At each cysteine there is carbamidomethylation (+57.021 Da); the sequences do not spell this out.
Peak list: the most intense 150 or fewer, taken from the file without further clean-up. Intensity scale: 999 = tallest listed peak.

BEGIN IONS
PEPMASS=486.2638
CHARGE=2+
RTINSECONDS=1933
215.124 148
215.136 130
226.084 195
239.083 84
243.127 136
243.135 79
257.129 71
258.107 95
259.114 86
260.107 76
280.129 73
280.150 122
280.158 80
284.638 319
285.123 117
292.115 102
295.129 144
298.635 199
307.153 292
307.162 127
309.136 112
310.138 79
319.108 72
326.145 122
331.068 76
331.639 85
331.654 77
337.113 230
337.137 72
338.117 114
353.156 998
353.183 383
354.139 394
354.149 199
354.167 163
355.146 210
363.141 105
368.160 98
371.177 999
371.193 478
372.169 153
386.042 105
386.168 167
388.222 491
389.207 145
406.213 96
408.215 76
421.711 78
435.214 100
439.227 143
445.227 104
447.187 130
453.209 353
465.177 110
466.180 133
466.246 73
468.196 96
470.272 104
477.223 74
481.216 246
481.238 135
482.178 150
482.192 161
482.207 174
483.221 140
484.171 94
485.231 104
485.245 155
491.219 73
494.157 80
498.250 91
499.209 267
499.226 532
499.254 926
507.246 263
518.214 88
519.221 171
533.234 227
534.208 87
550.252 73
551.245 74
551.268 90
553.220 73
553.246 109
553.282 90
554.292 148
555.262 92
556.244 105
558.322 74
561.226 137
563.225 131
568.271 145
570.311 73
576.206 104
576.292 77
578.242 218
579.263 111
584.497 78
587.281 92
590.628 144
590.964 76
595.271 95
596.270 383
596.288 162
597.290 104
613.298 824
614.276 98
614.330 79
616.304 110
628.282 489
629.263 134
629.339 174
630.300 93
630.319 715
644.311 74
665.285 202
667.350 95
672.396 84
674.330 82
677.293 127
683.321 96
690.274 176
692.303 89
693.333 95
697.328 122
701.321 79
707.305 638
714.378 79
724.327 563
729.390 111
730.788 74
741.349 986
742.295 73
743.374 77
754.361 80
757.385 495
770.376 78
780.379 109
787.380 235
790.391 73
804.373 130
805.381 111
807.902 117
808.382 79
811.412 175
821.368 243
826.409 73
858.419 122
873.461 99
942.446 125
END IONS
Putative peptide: LEQQNQVL [99%]
Molecular formula: C41H70N12O15
Theoretical neutral mass: 970.5084 Da
Mass error: +4.8 ppm
Share of listed intensity explained: 23%
Order taken from the database: V7-L8
Fragment annotation: 729.390 y6, 858.419 y7, 243.135 b2, 371.193 b3, 499.254 b4, 613.298 b5, 741.349 b6, 353.183 b3-H2O, 354.167 b3-NH3, 481.238 b4-H2O, 596.270 b5-NH3, 724.327 b6-NH3, 215.136 a2, 368.160 int EQQ-H2O, 386.168 int EQQ, 499.226 int QQNQ

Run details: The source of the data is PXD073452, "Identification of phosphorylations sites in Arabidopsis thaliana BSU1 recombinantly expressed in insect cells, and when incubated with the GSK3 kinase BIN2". Biological source: Arabidopsis thaliana. The enzyme used for digestion was chymotrypsin.